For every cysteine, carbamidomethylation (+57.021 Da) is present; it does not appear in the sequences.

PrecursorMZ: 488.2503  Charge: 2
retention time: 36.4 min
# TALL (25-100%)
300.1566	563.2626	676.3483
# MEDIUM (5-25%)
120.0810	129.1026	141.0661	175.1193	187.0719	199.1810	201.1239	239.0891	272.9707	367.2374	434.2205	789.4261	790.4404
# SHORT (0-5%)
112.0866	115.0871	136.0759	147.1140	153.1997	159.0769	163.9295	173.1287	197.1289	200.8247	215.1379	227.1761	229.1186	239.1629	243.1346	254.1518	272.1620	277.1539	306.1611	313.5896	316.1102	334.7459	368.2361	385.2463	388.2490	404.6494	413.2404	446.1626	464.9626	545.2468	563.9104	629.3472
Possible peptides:
  ADLIEQMR (confidence 99%)
Modified residues: none
Formula: C40H70N12O14S
Monoisotopic mass: 974.4855 Da
Bond coverage: 6 of 7
Source protein: TBC1 domain family member 9 (TBC1D9, Q6ZT07)
Taxon: Homo sapiens
Fragment assignments:
- immonium R-NH3, 112.0866
- a2, 159.0769
- y1, 175.1193
- b2, 187.0719
- internal-LI-CO, 199.1810
- internal-DL-CO, 201.1239
- internal-IE-CO, 215.1379
- internal-LI, 227.1761
- internal-DL, 229.1186
- internal-IE, 243.1346
- a3, 272.1620
- b3, 300.1566
- y2, 306.1611
- a4, 385.2463
- b4, 413.2404
- y3, 434.2205
- y4-H2O, 545.2468
- y4, 563.2626
- y5, 676.3483
- y6, 789.4261

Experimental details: Sampled organism(s): Homo sapiens. Digest: trypsin. Fragmentation technique: HCD.